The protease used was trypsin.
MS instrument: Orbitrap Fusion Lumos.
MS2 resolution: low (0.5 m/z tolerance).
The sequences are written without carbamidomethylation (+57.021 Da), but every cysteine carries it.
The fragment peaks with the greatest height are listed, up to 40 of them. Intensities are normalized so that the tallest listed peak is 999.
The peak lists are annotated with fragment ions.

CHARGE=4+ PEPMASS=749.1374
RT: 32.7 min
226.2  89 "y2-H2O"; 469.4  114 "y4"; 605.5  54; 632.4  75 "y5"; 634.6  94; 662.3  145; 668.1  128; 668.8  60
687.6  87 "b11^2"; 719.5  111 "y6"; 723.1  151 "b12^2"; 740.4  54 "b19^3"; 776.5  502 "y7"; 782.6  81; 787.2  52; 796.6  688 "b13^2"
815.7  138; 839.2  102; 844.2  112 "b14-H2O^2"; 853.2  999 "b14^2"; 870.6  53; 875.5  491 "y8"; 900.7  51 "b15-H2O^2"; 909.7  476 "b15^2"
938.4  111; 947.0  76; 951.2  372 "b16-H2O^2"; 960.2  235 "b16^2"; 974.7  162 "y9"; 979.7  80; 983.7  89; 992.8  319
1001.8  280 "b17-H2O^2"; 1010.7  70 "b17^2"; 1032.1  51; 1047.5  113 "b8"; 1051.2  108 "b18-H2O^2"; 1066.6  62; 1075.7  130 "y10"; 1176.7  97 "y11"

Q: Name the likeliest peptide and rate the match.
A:
- EQFRPHDHPNDAFLLTTVVGSYPKPK (near certain)

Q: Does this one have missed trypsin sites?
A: It has none.

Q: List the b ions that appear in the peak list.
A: b8, b11, b12, b13, b14, b15, b16, b17 and b19.

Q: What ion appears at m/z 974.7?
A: m/z 974.7, ion y9, the last 9 residues (VVGSYPKPK), charge 1+.

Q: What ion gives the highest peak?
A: For m/z 853.2, the assignment is b14^2: the first 14 residues (EQFRPHDHPNDAFL), charge 2+.